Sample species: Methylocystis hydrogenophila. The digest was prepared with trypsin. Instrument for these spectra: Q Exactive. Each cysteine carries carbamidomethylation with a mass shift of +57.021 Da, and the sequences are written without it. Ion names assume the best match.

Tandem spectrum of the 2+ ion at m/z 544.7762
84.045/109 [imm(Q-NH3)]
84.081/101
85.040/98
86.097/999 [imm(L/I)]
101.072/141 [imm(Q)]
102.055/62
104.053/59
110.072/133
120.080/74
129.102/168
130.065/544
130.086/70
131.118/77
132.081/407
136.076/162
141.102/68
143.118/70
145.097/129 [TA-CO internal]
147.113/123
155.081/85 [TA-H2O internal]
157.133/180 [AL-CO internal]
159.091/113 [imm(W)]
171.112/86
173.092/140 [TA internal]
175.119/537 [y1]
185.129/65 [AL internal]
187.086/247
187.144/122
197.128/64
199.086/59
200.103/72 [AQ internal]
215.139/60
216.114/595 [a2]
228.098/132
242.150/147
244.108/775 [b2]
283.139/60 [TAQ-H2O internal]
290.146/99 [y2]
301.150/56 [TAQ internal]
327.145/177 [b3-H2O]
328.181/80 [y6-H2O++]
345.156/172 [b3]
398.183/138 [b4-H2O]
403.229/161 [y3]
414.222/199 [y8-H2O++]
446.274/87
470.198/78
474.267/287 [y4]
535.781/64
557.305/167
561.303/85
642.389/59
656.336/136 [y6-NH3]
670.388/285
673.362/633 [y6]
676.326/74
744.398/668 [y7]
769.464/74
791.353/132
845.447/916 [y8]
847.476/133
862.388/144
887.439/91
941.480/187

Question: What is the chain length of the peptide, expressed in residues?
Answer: Residue count: 10.

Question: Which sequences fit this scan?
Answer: GWTAQAALDR
Estimated probability: 99%

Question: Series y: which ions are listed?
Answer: y1, y2, y3, y4, y6, y7 and y8.

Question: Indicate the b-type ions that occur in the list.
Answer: b2 and b3.

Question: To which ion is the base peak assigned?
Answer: The ion imm(L/I) gives the peak at m/z 86.097; it corresponds to the immonium ion of leucine or isoleucine.

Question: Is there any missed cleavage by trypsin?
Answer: No.